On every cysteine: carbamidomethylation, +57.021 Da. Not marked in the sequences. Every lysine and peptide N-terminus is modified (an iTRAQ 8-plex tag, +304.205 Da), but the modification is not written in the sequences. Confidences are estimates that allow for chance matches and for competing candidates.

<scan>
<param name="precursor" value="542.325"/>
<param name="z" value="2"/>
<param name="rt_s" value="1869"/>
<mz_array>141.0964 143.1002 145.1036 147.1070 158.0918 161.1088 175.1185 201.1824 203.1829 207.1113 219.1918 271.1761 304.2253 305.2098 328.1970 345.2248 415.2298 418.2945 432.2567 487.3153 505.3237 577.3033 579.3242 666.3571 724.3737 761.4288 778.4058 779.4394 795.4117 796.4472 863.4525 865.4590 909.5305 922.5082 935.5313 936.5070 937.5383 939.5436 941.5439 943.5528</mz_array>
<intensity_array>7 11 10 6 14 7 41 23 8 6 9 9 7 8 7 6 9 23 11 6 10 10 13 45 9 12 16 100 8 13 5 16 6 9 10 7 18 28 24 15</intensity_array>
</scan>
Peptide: LSFSGLR [99%]
Chemical formula: C42[13C]7H82N13[15N]O13 | Matched intensity: 37% | Observed mass: 1082.635 Da
Marked peaks: [(175.1185, "y1 +R"), (345.2248, "y3 +GL"), (432.2567, "y4 +S"), (579.3242, "y5 +F"), (666.3571, "y6 +S"), (418.2945, "b1 +L"), (505.3237, "b2 +S"), (796.4472, "b5 +FSG"), (909.5305, "b6 +L"), (158.0918, "y1-17"), (271.1761, "y2-17"), (328.1970, "y3-17"), (415.2298, "y4-17"), (487.3153, "b2-18"), (305.2098, "tag ion")]

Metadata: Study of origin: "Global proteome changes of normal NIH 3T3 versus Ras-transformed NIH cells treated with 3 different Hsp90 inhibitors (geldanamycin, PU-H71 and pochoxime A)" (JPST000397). The sample was prepared from Mus musculus. Experimental condition: material: cultured fibroblast cells; time: 24 h treatment; medium: DMEM with 10% fetal bovine serum; mixed in run: normal NIH-3T3 and Ras-transformed NIH-3T3 cells treated with vehicle (DMSO), geldanamycin, PU-H71 or pochoxime A. Digestion: trypsin. Data were collected on TripleTOF 5600.